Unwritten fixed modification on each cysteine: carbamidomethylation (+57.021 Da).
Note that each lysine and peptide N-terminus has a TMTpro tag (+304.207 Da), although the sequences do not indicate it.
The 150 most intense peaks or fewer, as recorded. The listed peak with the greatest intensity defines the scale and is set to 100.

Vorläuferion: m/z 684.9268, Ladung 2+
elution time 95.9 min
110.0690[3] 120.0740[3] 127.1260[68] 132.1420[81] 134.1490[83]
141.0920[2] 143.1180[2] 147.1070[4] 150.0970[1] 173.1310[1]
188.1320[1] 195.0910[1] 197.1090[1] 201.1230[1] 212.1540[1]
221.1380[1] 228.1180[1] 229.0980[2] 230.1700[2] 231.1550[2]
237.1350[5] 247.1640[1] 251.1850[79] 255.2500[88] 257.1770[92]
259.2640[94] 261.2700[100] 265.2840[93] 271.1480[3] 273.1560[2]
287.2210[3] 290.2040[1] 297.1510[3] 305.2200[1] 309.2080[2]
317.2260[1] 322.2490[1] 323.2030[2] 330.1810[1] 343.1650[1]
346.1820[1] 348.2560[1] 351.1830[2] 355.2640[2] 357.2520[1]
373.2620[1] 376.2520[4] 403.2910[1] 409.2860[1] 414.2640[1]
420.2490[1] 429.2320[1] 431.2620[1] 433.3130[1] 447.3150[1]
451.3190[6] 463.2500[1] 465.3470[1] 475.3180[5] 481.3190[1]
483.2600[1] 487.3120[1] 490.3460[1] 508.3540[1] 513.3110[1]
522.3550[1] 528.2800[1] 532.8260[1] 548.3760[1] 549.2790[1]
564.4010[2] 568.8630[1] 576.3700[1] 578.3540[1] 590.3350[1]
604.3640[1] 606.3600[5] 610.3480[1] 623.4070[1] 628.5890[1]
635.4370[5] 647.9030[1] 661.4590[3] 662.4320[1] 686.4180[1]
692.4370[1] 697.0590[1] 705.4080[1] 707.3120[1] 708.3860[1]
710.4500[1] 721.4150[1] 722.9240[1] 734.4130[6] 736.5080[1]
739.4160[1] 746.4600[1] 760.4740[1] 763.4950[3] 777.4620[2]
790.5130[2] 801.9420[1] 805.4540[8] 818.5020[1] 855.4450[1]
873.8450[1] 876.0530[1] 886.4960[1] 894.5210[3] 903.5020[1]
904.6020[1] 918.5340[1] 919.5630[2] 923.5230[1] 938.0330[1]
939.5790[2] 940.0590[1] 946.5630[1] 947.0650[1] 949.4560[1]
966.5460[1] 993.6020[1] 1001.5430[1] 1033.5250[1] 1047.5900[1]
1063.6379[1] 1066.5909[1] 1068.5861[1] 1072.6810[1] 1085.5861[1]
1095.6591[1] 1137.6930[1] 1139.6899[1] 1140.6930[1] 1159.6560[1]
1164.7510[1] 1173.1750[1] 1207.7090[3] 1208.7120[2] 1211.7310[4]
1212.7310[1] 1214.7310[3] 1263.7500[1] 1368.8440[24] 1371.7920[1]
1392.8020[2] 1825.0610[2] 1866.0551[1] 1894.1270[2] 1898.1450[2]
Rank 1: AVMQALK - 0.90
PTMs: only the fixed ones | Mass error: -4.8 ppm | Bonds covered: 6 of 6 | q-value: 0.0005 | Observed mass: 1367.839 Da
Fragment ions: 134.1490 -> tag reporter; 132.1420 -> tag reporter; 127.1260 -> tag reporter; 1368.8440 -> prec; 805.4540 -> b5; 734.4130 -> b4; 451.3190 -> y1; 635.4370 -> y3; 475.3180 -> b2; 606.3600 -> b3; 376.2520 -> b1; 763.4950 -> y4; 564.4010 -> y2; 777.4620 -> a5; 993.6020 -> y6; 746.4600 -> y4-NH3; 918.5340 -> b6; 348.2560 -> a1

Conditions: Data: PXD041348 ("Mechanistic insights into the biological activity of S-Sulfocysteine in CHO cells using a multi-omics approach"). Sample from Cricetulus griseus. The sample: run type: fraction series; strain: CHO-K1 GS; material: cells; extract: tryptic peptides, high pH reversed-phase fraction; fraction: fraction 4. Enzyme: trypsin. Which instrument? timsTOF Pro.